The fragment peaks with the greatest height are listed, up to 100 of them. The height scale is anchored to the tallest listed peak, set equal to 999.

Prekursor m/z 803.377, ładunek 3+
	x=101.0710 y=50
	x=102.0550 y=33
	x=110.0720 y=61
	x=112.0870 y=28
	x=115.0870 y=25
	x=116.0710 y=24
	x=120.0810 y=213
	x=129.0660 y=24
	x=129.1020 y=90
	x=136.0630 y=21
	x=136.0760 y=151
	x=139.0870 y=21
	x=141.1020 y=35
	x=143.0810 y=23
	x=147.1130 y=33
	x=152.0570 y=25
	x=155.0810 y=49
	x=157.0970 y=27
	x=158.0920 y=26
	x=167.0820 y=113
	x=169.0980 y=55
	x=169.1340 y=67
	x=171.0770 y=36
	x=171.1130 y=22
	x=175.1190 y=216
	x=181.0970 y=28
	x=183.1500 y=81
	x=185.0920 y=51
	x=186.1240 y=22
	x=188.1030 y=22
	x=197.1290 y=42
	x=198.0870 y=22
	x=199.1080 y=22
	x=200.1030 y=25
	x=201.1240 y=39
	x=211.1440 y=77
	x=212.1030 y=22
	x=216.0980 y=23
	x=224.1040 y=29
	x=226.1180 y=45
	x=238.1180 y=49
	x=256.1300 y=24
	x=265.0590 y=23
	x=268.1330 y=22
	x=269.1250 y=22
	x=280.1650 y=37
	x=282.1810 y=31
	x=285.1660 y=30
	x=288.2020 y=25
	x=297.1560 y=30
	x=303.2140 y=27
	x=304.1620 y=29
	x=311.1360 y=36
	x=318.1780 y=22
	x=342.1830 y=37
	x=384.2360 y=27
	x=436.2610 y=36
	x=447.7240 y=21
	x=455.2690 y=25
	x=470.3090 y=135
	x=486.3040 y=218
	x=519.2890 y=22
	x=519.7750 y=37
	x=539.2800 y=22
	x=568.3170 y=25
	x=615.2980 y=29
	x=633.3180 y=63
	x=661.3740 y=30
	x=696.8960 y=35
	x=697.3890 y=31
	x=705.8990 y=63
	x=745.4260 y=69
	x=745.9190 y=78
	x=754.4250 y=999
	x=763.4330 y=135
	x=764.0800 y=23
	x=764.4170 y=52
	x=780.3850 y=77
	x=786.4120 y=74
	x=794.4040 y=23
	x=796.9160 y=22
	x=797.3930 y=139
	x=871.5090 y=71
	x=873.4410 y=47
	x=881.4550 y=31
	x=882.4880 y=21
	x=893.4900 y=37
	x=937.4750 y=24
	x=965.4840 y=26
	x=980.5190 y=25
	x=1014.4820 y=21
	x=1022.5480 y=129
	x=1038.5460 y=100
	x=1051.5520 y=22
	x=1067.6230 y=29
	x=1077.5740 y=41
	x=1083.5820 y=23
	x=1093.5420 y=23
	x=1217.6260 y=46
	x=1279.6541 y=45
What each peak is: 101.0710 a1, 102.0550 Imm-E, 112.0870 Imm-R-NH3, 120.0810 Imm-F, 158.0920 y1-NH3, 175.1190 y1, 285.1660 b2, 297.1560 internal PAQ, 304.1620 y2, 384.2360 b3, 447.7240 b8^2, 539.2800 y9^2, 568.3170 b5, 615.2980 y5-H2O, 633.3180 y5, 780.3850 y6, 797.3930 b7, 893.4900 y7, 965.4840 b9, 980.5190 y8, 1077.5740 y9, 1093.5420 b10, 1217.6260 y11-H3PO4
Candidates: {"QRVPSNDPAQAS[+79.9663]PSLFSLEER": 0.99}
PTMs: phosphorylation on S12 | Molecular formula: C99H159N30O38P | Calculated monoisotopic mass: 2407.1169 Da | Explained intensity: 22% | Observed mass: 2407.109 Da | Stretches of unproven order: Q1-R2, P4-S5, N6-D7, A11-S12, S17-E19

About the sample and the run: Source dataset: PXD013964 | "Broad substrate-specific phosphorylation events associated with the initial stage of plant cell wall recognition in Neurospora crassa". The sample was obtained from Neurospora crassa. Proteolysis was carried out with trypsin. Instrument used: Q Exactive.